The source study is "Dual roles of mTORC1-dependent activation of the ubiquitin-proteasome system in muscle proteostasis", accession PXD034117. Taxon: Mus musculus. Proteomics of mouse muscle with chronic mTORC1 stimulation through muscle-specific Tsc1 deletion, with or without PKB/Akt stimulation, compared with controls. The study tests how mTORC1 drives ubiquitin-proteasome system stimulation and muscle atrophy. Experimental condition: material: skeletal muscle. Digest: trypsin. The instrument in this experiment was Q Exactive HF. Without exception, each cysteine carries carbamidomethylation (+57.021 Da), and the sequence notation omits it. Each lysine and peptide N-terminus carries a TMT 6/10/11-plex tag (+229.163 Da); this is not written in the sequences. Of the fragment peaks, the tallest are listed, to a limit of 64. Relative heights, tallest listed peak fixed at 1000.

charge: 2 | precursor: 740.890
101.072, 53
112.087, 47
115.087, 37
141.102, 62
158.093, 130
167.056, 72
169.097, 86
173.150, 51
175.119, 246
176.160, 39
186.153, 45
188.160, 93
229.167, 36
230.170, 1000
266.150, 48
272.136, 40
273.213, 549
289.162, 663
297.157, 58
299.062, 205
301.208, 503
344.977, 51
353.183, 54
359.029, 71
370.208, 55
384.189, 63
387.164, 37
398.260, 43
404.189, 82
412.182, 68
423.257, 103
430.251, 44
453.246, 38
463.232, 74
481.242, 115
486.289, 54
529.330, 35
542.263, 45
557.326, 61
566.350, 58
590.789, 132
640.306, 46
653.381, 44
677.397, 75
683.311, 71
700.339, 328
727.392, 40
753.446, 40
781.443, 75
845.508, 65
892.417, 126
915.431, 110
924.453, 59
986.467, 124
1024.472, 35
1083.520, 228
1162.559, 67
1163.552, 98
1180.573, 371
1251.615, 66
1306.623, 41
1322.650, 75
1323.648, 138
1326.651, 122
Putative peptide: APPASQPAQDGGR (99%)
Mods: only the fixed ones
Formula: C59[13C]4H102N19[15N]O21
Theoretical neutral mass: 1479.7633 Da
Explained intensity: 74%
Observed mass: 1479.765 Da
Residues whose order the peaks leave open: P7-Q9
Peaks accounted for: 101.072 Imm-Q; 112.087 Imm-R-NH3; 141.102 int(PA-CO); 158.093 y1-NH3; 169.097 int(PA); 175.119 y1; 230.170 intact tag; 266.150 int(PPA); 272.136 y3-NH3; 273.213 a1; 289.162 y3; 297.157 int(QPA); 301.208 b1; 353.183 int(PPAS); 384.189 int(PASQ); 387.164 y4-NH3; 398.260 b2; 404.189 y4; 412.182 int(PAQD); 481.242 int(PPASQ); 542.263 y11++; 566.350 b4; 590.789 y12++; 653.381 b5; 683.311 y7-NH3; 700.339 y7; 753.446 a6; 781.443 b6; 915.431 y9; 986.467 y10; 1083.520 y11; 1162.559 y12-H2O; 1163.552 y12-NH3; 1180.573 y12